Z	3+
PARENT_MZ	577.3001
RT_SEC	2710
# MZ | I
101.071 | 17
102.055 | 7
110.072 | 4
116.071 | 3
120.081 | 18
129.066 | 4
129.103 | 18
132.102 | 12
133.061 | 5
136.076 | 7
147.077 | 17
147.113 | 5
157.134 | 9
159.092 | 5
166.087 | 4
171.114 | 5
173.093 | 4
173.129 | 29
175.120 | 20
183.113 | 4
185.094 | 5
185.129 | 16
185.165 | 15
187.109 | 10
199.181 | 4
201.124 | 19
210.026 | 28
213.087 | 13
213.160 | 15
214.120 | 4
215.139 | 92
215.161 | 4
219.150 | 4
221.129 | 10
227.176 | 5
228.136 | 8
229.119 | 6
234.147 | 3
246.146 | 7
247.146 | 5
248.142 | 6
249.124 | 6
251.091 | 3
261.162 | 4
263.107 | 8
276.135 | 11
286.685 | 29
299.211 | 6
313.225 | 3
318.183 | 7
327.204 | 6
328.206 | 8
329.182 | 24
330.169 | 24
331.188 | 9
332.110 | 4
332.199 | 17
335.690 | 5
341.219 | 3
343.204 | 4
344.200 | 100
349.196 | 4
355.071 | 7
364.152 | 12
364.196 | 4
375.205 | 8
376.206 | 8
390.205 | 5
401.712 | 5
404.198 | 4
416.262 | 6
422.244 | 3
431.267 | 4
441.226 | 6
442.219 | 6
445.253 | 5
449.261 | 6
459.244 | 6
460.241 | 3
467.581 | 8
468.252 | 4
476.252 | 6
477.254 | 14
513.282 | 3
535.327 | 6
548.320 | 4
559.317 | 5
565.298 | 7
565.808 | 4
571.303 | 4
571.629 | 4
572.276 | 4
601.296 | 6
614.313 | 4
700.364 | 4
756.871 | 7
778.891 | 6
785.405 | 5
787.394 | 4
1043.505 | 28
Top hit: SLERDVVEDDRLQR (firm)
Modifications: none; Elemental formula: C70H120N24O27; Calculated monoisotopic mass: 1728.8755 Da; Backbone bonds with an ion: 9 of 13; Observed mass: 1728.878 Da; Order taken from the database: S1-L2, R4-D5, V7-E8, L12-Q13
Marked peaks:
| m/z | ion |
|---|---|
| 101.071 | Imm-Q |
| 102.055 | Imm-E |
| 173.129 | a2 |
| 175.120 | y1 |
| 183.113 | b2-H2O |
| 201.124 | b2 |
| 286.685 | y4 2+ |
| 330.169 | b3 |
| 335.690 | y5-NH3 2+ |
| 344.200 | y5 2+ |
| 401.712 | y6 2+ |
| 416.262 | y3 |
| 467.581 | y11 3+ |
| 468.252 | b4-H2O |
| 513.282 | internal-DRLQ |
| 565.298 | y9 2+ |
| 571.303 | parent-H2O 3+ |
| 571.629 | parent-NH3 3+ |
| 601.296 | b5 |
| 700.364 | b6 |
| 756.871 | y12-NH3 2+ |
| 1043.505 | b9 |

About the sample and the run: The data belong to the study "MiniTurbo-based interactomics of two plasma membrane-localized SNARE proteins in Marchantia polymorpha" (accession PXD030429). Sample species: Marchantia polymorpha. Proteins were proteolysed with trypsin. Instrument: Q Exactive (fragmentation by HCD).